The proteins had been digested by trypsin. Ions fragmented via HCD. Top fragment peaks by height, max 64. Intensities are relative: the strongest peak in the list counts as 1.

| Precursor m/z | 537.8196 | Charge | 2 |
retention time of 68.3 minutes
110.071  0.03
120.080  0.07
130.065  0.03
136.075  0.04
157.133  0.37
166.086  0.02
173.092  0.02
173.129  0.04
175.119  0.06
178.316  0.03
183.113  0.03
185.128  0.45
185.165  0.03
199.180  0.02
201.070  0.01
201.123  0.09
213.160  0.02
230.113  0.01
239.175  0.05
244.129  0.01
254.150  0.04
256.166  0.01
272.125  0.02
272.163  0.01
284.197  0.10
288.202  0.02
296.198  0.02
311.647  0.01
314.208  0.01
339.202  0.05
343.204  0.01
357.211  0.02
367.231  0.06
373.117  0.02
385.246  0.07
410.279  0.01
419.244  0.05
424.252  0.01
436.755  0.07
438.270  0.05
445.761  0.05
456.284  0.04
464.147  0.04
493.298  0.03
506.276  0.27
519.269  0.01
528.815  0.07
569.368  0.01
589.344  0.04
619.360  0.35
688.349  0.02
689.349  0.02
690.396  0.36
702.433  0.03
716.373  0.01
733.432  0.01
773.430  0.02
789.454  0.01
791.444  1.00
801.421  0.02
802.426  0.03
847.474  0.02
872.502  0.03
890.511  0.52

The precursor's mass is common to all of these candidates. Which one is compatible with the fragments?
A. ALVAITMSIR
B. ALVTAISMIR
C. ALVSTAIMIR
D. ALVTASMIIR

Selected: B, ALVTAISMIR. Count of matched b and y ions: 9 for A, 14 for B, 8 for C and 11 for D.

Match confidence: 99%
Annotation:
y1 175.119
y2 288.202
y3 419.244
y4 506.276
y5 619.360
y6 690.396
y7 791.444
y8 890.511
y8²⁺ 445.761
b2 185.128
b3 284.197
b4 385.246
b5 456.284
b6 569.368
y7-H2O 773.430
y8-H2O 872.502
y8-H2O²⁺ 436.755
y9-H2O²⁺ 493.298
b4-H2O 367.231
b5-H2O 438.270
a2 157.133
p-H2O²⁺ 528.815
int(TA) 173.092
int(VT-CO) 173.129
int(VT-H2O) 183.113
int(LV-CO) 185.165
int(VT) 201.123
int(LV) 213.160
int(VTA-H2O) 254.150
int(VTA) 272.163
int(LVT-H2O) 296.198
int(LVT) 314.208